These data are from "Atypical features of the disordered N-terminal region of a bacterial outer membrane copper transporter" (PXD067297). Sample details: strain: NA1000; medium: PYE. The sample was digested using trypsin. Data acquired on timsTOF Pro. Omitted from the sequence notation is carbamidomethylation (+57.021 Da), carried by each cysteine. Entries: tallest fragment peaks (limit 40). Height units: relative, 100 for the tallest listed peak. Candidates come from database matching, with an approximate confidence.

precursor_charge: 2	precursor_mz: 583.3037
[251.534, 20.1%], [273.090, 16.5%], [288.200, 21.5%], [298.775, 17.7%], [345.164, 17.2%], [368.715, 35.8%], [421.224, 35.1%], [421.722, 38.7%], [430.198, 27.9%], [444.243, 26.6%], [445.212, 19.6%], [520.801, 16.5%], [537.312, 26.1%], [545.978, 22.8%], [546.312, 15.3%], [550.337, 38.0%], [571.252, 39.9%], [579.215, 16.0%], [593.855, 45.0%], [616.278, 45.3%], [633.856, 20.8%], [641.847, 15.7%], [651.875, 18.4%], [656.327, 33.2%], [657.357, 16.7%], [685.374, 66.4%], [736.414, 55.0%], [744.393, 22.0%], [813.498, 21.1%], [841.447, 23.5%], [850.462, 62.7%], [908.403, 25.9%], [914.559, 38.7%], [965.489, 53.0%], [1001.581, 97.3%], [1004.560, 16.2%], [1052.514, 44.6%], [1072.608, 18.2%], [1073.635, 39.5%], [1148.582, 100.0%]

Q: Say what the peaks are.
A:
288.200	y2
368.715	y5²⁺
430.198	b4
550.337	y4
616.278	b5
736.414	y5
850.462	y6
965.489	y7
1052.514	y8

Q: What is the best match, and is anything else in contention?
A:
#1 LSDNWYVLR 99%

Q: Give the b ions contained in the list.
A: b4 and b5.